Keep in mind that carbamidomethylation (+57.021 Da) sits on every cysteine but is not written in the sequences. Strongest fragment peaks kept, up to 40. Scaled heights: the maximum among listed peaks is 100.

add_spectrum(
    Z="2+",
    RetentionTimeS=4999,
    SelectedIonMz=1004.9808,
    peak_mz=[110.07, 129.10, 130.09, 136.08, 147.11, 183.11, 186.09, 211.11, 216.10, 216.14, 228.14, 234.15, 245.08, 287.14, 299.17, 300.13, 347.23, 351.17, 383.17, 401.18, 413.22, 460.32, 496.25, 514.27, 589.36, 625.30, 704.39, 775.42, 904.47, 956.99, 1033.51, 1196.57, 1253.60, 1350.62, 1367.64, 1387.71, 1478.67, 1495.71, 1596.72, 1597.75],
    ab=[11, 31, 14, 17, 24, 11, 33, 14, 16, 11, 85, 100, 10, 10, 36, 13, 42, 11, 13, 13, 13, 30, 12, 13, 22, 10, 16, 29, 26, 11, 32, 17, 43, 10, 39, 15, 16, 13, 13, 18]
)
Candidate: INANTQNGYEEADELISK
Conf.: confident, 99%
Not ruled out: none in contention
PTMs: none | Molecular formula: C84H133N23O34 | Error: +4.2 ppm | Bond coverage: 16 of 17 | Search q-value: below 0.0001 | Source protein: Protein channel (TOM70, Q59LZ5) | Residues: 309-326 | Species: Candida albicans | Neutral mass: 2007.947 Da | Order not shown by the fragments: I1-N2
Peak identities:
129.10: y1-H2O
130.09: y1-NH3
136.08: imm Y
147.11: y1
186.09: NA internal
211.11: b2-NH3
216.10: NT internal
216.14: y2-H2O
228.14: b2
234.15: y2
245.08: DE internal
287.14: ANT internal
299.17: b3
300.13: NAN internal
347.23: y3
401.18: NANT internal
413.22: b4
460.32: y4
496.25: b5-H2O
514.27: b5
589.36: y5
625.30: b6-NH3
704.39: y6
775.42: y7
904.47: y8
1033.51: y9
1196.57: y10
1253.60: y11
1350.62: y12-NH3
1367.64: y12
1478.67: y13-NH3
1495.71: y13
1596.72: y14

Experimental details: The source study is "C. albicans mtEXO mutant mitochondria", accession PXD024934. This one is from Candida albicans. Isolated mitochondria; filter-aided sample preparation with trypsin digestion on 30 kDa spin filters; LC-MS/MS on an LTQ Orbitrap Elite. Sample conditions: material: isolated mitochondria; extract: FASP trypsin digest. Enzyme: trypsin. The spectra come from LTQ Orbitrap Elite, and fragmentation was by HCD.